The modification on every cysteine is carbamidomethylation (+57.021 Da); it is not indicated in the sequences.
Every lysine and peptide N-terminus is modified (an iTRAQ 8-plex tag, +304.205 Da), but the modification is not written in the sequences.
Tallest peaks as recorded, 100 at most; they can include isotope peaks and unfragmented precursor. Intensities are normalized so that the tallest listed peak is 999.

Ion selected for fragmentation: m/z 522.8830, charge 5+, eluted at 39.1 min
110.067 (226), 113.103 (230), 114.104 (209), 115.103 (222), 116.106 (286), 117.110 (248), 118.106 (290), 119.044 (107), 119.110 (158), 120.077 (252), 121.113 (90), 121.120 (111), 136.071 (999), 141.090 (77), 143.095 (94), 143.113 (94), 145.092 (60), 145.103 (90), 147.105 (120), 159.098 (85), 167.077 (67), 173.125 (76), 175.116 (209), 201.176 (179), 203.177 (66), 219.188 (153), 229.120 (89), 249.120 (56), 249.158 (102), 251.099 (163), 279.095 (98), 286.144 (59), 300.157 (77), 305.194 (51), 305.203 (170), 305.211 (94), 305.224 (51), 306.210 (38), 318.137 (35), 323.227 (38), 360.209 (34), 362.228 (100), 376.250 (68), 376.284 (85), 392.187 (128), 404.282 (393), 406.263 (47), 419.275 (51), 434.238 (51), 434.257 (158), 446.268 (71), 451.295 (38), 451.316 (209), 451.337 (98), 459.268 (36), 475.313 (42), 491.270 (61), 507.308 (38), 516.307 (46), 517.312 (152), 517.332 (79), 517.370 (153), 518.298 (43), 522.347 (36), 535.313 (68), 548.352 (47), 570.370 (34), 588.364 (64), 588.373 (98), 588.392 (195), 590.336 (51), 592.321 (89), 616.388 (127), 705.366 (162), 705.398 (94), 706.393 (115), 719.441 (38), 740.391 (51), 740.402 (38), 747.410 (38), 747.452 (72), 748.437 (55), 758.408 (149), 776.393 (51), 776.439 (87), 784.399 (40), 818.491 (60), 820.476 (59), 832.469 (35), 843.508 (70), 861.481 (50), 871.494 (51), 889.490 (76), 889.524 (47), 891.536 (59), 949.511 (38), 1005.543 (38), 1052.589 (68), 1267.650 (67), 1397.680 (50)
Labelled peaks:
451.316  y1
588.373  y2
360.209  y3++
820.476  y4
434.257  b1
535.313  b2
592.321  b3
776.393  b5
889.490  b6
758.408  b5-H2O
871.494  b6-H2O
406.263  a1
507.308  a2
305.211  cleaved tag
113.103  reporter ion
114.104  reporter ion
115.103  reporter ion
116.106  reporter ion
117.110  reporter ion
118.106  reporter ion
119.110  reporter ion
121.113  reporter ion
121.120  reporter ion
Proposed peptide: ETGPSLYYIDYIATMHK, 90%
Modifications: only the fixed ones
Molecular formula: C106[13C]14H184N26[15N]2O34S
Intensity explained: 29%
Bond coverage: 9 of 16
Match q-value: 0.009
Stretches of unproven order: P4-S5, Y7-A13

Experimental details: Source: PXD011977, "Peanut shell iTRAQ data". The sample comes from Arachis hypogaea. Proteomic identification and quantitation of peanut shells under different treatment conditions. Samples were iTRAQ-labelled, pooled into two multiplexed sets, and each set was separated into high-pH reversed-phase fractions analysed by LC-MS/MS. Sample details: run type: fraction series; material: shell; extract: high-pH reversed-phase peptide fraction; itraq channels: mixed treatment conditions. The digest was prepared with trypsin. Acquisition was done on TripleTOF 5600.